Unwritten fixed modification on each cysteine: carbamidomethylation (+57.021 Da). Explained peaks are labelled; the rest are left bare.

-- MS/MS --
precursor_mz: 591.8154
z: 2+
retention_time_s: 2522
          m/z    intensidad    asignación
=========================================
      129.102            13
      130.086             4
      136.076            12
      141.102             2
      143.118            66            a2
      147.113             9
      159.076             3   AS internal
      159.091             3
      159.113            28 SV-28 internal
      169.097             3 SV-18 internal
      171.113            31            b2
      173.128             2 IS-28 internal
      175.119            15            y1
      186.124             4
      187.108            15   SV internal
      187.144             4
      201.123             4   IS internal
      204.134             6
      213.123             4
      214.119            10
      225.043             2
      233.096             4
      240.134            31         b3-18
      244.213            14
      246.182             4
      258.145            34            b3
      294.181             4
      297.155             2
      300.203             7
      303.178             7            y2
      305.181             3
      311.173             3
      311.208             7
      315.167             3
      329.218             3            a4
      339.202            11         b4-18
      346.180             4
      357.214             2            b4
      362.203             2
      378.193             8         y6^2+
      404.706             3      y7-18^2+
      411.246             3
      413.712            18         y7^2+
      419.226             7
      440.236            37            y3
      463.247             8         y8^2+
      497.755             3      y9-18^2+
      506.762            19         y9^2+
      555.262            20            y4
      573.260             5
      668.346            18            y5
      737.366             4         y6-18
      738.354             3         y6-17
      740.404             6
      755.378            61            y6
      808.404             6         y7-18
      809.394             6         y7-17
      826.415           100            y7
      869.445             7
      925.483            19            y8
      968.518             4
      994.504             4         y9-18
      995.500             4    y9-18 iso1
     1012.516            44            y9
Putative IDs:
1) GISVASLDHQR | 99%
Modified residues: none
Chemical formula: C49H83N17O17
Mass error: +0.8 ppm
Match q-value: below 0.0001
Source protein: H(+)-transporting two-sector ATPase (EHI_043010, A0A8U0WNY3)
Position in protein: 115-125
Order not shown by the fragments: G1-I2

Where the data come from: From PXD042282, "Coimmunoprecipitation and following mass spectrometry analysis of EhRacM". The sample was taken from Entamoeba histolytica HM-1:IMSS. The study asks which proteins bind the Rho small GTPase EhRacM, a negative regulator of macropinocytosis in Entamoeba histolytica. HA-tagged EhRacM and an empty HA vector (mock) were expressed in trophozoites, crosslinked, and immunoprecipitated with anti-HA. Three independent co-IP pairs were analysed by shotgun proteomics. Experimental condition: strain: HM-1:IMSS; material: trophozoites; genotype: empty vector (pEhEx-HA mock); treatment: DSP crosslinking; medium: BIS medium; extract: anti-HA co-immunoprecipitation eluate. The digest was prepared with trypsin. Note that the instrument was Orbitrap Fusion Lumos.